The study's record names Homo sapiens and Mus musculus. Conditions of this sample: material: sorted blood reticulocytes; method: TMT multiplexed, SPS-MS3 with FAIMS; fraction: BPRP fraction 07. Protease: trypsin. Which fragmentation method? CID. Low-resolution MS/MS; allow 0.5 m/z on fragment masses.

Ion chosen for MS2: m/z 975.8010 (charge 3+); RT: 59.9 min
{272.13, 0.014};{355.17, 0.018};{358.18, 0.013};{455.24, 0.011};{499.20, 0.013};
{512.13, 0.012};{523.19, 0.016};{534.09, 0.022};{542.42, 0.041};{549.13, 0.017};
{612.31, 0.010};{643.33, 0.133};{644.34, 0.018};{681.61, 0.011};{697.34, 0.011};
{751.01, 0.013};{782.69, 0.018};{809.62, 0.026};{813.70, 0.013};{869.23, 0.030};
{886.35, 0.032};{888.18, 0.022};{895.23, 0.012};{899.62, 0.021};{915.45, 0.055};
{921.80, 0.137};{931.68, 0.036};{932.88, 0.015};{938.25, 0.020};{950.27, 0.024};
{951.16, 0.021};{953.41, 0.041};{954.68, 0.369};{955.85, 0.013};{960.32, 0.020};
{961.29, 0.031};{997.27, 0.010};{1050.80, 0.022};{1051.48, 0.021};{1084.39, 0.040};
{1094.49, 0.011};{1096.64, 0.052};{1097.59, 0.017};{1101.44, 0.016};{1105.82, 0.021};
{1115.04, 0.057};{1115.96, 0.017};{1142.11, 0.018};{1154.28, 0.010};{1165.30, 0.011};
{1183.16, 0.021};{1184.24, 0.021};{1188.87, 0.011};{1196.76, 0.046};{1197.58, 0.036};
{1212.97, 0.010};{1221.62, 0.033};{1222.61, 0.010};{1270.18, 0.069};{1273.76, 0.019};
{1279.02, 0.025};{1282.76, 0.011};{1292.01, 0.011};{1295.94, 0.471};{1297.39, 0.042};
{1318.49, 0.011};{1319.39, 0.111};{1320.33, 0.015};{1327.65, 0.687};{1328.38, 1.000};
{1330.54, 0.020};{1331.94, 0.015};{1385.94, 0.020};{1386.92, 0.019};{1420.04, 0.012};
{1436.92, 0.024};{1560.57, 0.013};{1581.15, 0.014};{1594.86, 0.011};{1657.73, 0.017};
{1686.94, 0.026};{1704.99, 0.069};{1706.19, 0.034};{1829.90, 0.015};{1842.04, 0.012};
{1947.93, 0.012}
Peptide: [+229.1629]-QALTPEQVSFC[+57.0215]TIHMQQYM[+15.9949]DPR (high)
Calculated mass: 2924.3822 Da | Share of listed intensity explained: 36% | Bonds covered: 11 of 21 | Species: Mus musculus | Order not shown by the fragments: Q1-L3, P5-V8, S9-F10, C11-I13, P21-R22
Fragment annotation:
mz,ion
534.09,y4
542.42,b3
643.33,b4
644.34,b4+i
915.45,y14(2+)
921.80,b14(2+)
953.41,y7
1084.39,y8
1096.64,b8
1097.59,b8+i
1115.04,b17(2+)
1196.76,b18(2+)
1221.62,y9
1222.61,y9+i
1270.18,b19(2+)
1319.39,b20-17(2+)
1327.65,b20(2+)
1330.54,b10
1686.94,b13-18
1704.99,b13